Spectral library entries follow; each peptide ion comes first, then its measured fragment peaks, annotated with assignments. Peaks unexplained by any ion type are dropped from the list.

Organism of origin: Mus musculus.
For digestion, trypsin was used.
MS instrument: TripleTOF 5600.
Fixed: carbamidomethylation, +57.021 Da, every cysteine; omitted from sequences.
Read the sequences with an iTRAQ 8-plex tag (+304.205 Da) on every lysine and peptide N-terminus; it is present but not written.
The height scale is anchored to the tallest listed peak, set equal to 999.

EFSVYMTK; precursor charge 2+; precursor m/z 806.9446
```text
• 1612.881 → 999 <p>
• 434.250 → 271 <b_1>
• 668.350 → 112 <b_3>
• 767.428 → 107 <b_4>
• 581.319 → 107 <b_2>
• 930.493 → 100 <b_5>
• 1179.631 → 95 <y_7>
• 1032.574 → 89 <y_6>
• 650.339 → 73 <b_3-18>
• 683.402 → 67 <y_3>
• 552.358 → 67 <y_2>
• 305.209 → 64 <cleaved tag>
• 451.326 → 59 <y_1>
• 749.397 → 58 <b_4-18>
• 846.484 → 57 <y_4>
• 1061.515 → 44 <b_6>
• 553.324 → 42 <a_2>
```
Match probability: 99%

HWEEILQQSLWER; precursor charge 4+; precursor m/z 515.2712
```text
• 159.092 → 999 <W immonium>
• 442.270 → 898 <b_1>
• 886.435 → 585 <b_4>
• 175.120 → 453 <y_1>
• 690.352 → 436 <y_5>
• 490.243 → 404 <y_3>
• 414.277 → 296 <a_1>
• 603.321 → 275 <y_4>
• 757.392 → 214 <b_3>
• 628.360 → 211 <b_2>
• 305.214 → 189 <cleaved tag>
• 110.073 → 163 <H immonium>
• 999.517 → 136 <b_5>
• 818.409 → 134 <y_6>
• 971.519 → 134 <a_5>
• 158.091 → 122 <y_1-17>
• 287.141 → 115 <y_2-17>
```
Match probability: 99%